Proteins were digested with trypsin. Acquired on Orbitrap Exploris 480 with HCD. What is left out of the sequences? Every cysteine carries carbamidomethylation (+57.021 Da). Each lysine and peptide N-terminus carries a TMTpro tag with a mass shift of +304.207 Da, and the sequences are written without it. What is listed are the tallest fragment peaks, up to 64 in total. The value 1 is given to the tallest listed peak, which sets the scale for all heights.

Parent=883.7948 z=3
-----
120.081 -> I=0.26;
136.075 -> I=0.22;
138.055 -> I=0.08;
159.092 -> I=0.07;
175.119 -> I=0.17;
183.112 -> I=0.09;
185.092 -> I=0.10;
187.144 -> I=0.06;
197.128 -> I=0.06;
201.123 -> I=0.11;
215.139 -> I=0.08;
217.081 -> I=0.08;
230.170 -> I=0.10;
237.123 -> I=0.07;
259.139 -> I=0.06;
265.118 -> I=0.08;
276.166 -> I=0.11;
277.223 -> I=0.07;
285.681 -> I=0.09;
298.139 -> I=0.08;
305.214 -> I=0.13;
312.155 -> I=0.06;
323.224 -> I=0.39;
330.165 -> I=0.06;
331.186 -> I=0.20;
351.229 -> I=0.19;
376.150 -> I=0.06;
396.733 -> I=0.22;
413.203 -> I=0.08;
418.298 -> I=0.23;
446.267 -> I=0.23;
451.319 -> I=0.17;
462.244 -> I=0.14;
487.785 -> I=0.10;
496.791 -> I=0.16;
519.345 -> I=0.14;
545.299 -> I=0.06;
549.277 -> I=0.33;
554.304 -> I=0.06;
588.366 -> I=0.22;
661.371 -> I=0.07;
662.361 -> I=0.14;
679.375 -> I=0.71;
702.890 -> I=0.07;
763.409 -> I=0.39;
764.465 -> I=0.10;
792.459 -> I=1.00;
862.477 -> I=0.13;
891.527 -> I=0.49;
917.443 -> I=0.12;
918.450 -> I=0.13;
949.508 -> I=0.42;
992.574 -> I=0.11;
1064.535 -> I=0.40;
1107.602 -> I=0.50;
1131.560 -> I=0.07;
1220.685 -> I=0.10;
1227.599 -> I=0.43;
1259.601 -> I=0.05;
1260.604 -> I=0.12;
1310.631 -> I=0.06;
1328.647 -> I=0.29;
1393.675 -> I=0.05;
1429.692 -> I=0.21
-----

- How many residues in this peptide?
  A total of 20 residues.

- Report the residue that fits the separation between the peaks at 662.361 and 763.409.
  The match is threonine (T): gap 101.048, residue mass 101.048.

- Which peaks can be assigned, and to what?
  175.119 y1 +R; 276.166 y2 +T; 462.244 y3 +W; 549.277 y4 +S; 662.361 y5 +I; 763.409 y6 +T; 862.477 y7 +V; 949.508 y8 +S; 1064.535 y9 +D; 1227.599 y10 +Y; 1328.647 y11 +T; 1429.692 y12 +T; 418.298 b1 +L; 519.345 b2 +T; 679.375 b3 +C; 792.459 b4 +L; 891.527 b5 +V; 992.574 b6 +T; 1107.602 b7 +D; 1220.685 b8 +L; 259.139 y2-NH3; 1310.631 y11-H2O; 661.371 b3-H2O; 764.465 a4; 183.112 internal VT-H2O; 187.144 internal LT-CO; 197.128 internal LT-H2O; 201.123 internal VT; 215.139 internal LT; 217.081 internal TD; 237.123 internal TY-CO; 265.118 internal TY; 312.155 internal TDL-H2O; 330.165 internal TDL; 136.075 Imm-Y; 159.092 Imm-W; 305.214 tag ion

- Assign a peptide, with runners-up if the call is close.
  LTCLVTDLTTYDSVTISWTR
Assignment confidence: 99%

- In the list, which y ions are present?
  y1, y2, y3, y4, y5, y6, y7, y8, y9, y10, y11 and y12.

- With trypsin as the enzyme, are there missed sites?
  Missed sites: 0.

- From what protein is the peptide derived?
  Immunoglobulin heavy constant mu (IGHM, P01871), residues 242 to 261; it is shared, with other genes numbering 1.

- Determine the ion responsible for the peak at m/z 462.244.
  Ion y3 is the peak at m/z 462.244: the last 3 residues (WTR), charge 1+.